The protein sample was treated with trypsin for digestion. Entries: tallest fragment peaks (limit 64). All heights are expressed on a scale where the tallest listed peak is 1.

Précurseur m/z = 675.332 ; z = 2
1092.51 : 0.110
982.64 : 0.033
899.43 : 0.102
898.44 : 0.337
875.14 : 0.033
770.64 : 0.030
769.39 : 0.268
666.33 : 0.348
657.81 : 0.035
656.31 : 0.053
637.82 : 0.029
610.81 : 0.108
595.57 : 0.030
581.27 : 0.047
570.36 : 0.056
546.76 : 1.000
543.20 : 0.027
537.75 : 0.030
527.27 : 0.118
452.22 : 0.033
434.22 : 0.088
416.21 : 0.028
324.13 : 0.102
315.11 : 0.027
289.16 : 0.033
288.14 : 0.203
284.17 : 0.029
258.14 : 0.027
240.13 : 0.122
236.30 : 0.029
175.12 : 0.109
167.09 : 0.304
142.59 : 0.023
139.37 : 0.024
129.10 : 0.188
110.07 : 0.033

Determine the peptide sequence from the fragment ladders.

Precursor m/z = 675.332, charge = 2+, neutral mass = 1348.649 Da.

y fragments, read from the C-terminus, starting with one water and one proton (19.018):
y1 175.12: +156.10 = R
y2 289.16: +114.04 = N
y4 527.27: +238.11 = a gap that could be H + T
y5 656.31: +129.04 = E
y6 769.39: +113.08 = L/I
y7 898.44: +129.05 = E
y8 1092.51: +194.07 = H(+57.02)
Going from the last y ion to the whole peptide (MH+): 257.15 = a gap that could be E + K, or R + T

b series read N-terminus first; origin at a proton (1.007):
b2 258.14: +257.13 = a gap that could be A + W, or E + K, or R + T
b3 452.22: +194.08 = H(+57.02)
b4 581.27: +129.05 = E

Putting the steps together: (257.13 Da)H(+57.02)ELE(238.11 Da)NR. This is not a full sequence. Leu and Ile weigh the same, so both are written L.

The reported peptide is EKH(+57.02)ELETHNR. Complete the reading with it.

Gap 257.13 -> EK (257.138)
Gap 238.11 -> TH (238.107)
The whole peptide comes to 1348.648 Da, against 1348.649 measured.

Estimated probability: 90%
Annotation:
* 110.07 = imm. H
* 175.12 = y1
* 240.13 = b2-H2O
* 258.14 = b2
* 289.16 = y2
* 324.13 = int. H(+57.02)E
* 434.22 = b3-H2O
* 452.22 = b3
* 527.27 = y4
* 537.75 = y8-H2O^2
* 546.76 = y8^2
* 581.27 = b4
* 610.81 = y9^2
* 656.31 = y5
* 666.33 = precursor-H2O^2
* 769.39 = y6
* 898.44 = y7
* 1092.51 = y8